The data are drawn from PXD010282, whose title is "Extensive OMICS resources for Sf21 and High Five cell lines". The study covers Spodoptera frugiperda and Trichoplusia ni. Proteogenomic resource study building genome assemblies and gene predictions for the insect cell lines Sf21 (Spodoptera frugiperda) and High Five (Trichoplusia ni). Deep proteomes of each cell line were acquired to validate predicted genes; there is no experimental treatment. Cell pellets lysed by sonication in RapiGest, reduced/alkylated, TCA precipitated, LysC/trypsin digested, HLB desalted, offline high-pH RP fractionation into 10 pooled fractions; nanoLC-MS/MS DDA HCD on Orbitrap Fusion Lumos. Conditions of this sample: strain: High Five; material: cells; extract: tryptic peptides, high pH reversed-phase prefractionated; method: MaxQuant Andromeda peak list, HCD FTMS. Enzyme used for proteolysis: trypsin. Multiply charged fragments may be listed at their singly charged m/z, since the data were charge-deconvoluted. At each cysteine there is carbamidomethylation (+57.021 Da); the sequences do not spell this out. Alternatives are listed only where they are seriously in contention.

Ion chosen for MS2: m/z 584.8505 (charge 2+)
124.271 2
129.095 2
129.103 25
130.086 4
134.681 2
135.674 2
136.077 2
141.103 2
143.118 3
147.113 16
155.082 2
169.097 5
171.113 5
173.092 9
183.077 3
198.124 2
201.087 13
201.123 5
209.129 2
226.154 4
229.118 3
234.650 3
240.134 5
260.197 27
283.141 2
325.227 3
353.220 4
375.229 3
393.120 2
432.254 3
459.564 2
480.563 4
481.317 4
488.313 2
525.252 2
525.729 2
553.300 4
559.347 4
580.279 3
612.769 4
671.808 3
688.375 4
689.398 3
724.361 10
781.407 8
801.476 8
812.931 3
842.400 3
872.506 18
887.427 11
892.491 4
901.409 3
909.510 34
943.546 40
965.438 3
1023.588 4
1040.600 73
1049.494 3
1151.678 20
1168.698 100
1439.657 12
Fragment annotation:
147.113 y1 +K
260.197 y2 +L
375.229 y3 +D
488.313 y4 +L
559.347 y5 +A
688.375 y6 +E
801.476 y7 +I
872.506 y8 +A
943.546 y9 +A
1040.600 y10 +P
226.154 b2 +KP
481.317 b5 +AAI
909.510 b9
129.103 y1-H2O
130.086 y1-NH3
1023.588 y10-NH3
209.129 b2-NH3
892.491 b9-NH3
1168.698 precursor
141.103 internal PA-CO
169.097 internal PA
173.092 internal EA-CO
183.077 internal EA-H2O
201.087 internal EA
201.123 internal LD-CO
229.118 internal LD
240.134 internal PAA
353.220 internal PAAI
553.300 internal PAAIEA
Top hit: KPAAIEALDLK 99%
Formula: C53H93N13O16 | Theoretical neutral mass: 1167.6863 Da | Mass error: +0.1 ppm | Backbone bonds with an ion: 10 of 10 | Protein: Protein IMPACT-like (LOC113499157, A0A7E5W4Y7) | Residues: 119-129 | Taxon: Trichoplusia ni | Residues whose order the peaks leave open: none